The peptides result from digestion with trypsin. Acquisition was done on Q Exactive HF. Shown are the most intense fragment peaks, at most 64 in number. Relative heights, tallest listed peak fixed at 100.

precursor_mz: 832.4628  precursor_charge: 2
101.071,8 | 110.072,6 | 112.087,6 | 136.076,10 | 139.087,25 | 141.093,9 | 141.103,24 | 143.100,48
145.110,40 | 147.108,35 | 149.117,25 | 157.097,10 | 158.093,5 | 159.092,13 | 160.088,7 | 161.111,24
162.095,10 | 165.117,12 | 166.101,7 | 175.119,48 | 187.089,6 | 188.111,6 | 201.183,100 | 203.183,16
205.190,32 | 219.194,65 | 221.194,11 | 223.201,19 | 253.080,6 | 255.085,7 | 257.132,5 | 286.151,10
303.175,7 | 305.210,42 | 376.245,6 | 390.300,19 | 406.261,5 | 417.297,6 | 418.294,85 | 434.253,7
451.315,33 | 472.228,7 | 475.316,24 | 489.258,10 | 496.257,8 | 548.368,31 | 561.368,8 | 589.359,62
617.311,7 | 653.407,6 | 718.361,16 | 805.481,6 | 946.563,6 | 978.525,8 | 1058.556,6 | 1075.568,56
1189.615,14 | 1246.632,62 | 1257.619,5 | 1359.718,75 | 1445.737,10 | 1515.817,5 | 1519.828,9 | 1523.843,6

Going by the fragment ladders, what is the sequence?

The precursor at m/z 832.4628 with charge 2+ has a neutral mass of 1662.911 Da.

We read the y series from the C-terminus, starting from water plus a proton (19.018):
y1 175.119: +156.101 = R
y2 303.175: +128.056 = Q
y3 489.258: +186.083 = W
y4 617.311: +128.053 = Q
y5 718.361: +101.050 = T
y7 978.525: +260.164 = maybe F + L/I; order not shown
y8 1075.568: +97.043 = P
y9 1189.615: +114.047 = N
y10 1246.632: +57.017 = G
MH+ minus the last y ion: 417.29 = L/I with the terminal +304.21

Beginning at a proton (1.007), read the b ions from the N-terminus:
b1 418.294: +417.287 = L/I with the terminal +304.21
b2 475.316: +57.022 = G
b3 589.359: +114.043 = N
b? 946.563: +357.204 = an open gap

Sequence with mass gaps: [+304.2054]-LGNP<260.164>TQWQR. L is written for L/I.

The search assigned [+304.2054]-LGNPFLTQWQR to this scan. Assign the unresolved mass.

260.164 = FL (calculated 260.152)
Total: 1662.915 Da calculated, 1662.911 Da from the precursor.

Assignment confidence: confident, 99%
Fragment annotation:
ion	m/z
imm. Q	101.071
imm. R-NH3	112.087
y1-NH3	158.093
imm. W	159.092
y1	175.119
y2-NH3	286.151
y2	303.175
cleaved tag	305.210
a1	390.300
b1	418.294
y3-NH3	472.228
b2	475.316
y3	489.258
a3	561.368
b3	589.359
y4	617.311
y5	718.361
b6	946.563
y7	978.525
y8	1075.568
y9	1189.615
y10	1246.632